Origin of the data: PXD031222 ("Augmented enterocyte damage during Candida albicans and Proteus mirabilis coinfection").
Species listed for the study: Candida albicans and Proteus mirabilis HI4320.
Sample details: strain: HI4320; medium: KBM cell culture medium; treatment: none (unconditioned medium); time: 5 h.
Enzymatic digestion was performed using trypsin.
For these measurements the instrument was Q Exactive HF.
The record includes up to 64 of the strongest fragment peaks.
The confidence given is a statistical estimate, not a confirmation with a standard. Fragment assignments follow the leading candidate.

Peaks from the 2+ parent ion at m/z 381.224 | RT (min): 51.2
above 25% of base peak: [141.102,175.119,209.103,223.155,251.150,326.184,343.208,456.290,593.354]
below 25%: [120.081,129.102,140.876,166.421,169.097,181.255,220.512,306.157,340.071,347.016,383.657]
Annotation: {"175.119": "y1 +R", "343.208": "y3 +PA", "456.290": "y4 +L", "593.354": "y5 +H", "169.097": "b2 +PA", "306.157": "b3 +H", "326.184": "y3-NH3", "141.102": "a2", "209.103": "AH internal", "223.155": "HL-CO internal", "251.150": "HL internal"}
Best match: PAHLPAR (high)
PTMs: none | Molecular formula: C34H56N12O8 | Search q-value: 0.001 | From protein: Quinone-dependent D-lactate dehydrogenase (dld, B4ETB6) | Residues: 374-380 | Measured neutral mass: 760.433 Da | Specificity: one end was not made by the enzyme | Residues whose order the peaks leave open: P1-A2, P5-A6